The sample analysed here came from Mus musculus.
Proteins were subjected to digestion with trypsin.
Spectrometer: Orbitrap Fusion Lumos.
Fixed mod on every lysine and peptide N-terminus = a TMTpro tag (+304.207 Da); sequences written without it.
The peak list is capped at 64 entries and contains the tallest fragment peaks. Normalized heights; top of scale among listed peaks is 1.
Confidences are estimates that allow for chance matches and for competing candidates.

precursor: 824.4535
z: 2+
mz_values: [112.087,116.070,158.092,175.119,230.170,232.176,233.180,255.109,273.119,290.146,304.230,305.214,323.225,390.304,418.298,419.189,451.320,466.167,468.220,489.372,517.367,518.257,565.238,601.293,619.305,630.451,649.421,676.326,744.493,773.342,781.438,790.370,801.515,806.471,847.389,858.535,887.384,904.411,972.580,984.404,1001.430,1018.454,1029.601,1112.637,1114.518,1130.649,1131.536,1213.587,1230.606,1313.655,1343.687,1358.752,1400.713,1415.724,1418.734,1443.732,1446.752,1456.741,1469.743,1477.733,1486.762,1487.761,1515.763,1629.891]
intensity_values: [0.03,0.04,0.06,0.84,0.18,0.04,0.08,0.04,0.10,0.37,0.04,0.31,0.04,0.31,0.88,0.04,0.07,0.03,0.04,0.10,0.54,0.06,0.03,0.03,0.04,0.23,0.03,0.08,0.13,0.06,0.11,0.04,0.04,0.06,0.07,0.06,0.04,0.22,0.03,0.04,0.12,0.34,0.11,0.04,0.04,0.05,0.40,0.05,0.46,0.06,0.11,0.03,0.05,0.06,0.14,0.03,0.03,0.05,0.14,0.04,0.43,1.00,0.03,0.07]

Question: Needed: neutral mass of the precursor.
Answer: Neutral mass: 1646.892 Da; formula: (m/z − 1.00728) × 2.

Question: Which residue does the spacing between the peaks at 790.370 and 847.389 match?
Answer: The gap equals 57.019 and corresponds to glycine (G), which has a residue mass of 57.021.

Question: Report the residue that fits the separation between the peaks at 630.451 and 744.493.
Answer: The observed gap, 114.042, agrees with the residue mass of asparagine (N), 114.043.

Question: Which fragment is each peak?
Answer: 175.12 -> y1; 290.15 -> y2; 419.19 -> y3; 518.26 -> y4; 619.31 -> y5; 676.33 -> y6; 790.37 -> y7; 847.39 -> y8; 904.41 -> y9; 1018.45 -> y10; 1131.54 -> y11; 1230.61 -> y12; 418.30 -> b1; 517.37 -> b2; 630.45 -> b3; 744.49 -> b4; 801.52 -> b5; 858.54 -> b6; 972.58 -> b7; 1029.60 -> b8; 1130.65 -> b9; 1358.75 -> b11; 158.09 -> y1-NH3; 273.12 -> y2-NH3; 601.29 -> y5-H2O; 773.34 -> y7-NH3; 887.38 -> y9-NH3; 1001.43 -> y10-NH3; 1114.52 -> y11-NH3; 1213.59 -> y12-NH3; 1112.64 -> b9-H2O; 390.30 -> a1; 489.37 -> a2; 112.09 -> imm(R-NH3); 305.21 -> tag ion

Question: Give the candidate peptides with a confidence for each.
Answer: {"LVINGGNGTVEDR": "99%"}